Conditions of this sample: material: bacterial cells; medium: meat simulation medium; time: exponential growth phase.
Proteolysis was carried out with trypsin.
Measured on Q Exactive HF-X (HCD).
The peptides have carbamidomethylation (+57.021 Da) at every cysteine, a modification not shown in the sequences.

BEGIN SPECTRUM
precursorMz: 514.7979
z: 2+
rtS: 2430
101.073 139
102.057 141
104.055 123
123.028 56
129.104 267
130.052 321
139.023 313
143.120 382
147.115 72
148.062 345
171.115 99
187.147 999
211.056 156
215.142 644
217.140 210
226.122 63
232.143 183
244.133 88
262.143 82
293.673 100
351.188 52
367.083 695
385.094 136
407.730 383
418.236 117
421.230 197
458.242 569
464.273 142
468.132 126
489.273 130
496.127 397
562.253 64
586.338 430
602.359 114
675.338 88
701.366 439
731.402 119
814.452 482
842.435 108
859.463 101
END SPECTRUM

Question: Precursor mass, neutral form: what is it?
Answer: Neutral mass = 2 × (m/z − 1.00728) = 1027.581 Da.

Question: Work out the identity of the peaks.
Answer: 232.143 is y(2) +GR; 458.242 is y(4) +PE; 586.338 is y(5) +K; 293.673 is y(5)++; 701.366 is y(6) +D; 351.188 is y(6)++; 814.452 is y(7) +L; 407.730 is y(7)++; 464.273 is y(8)++ +L; 215.142 is b(2) +TL; 187.147 is a(2); 244.133 is internal DK; 102.057 is Imm-E

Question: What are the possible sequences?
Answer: TLLDKPEGR
Estimated probability: 0.99
Not ruled out: none

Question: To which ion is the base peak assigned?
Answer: For m/z 187.147, the assignment is a(2): the first 2 residues (TL), charge 1+, minus CO.

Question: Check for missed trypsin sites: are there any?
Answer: It has none.

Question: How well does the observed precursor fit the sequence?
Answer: Taking 514.7904 as the calculated m/z, the error equals +14.6 ppm.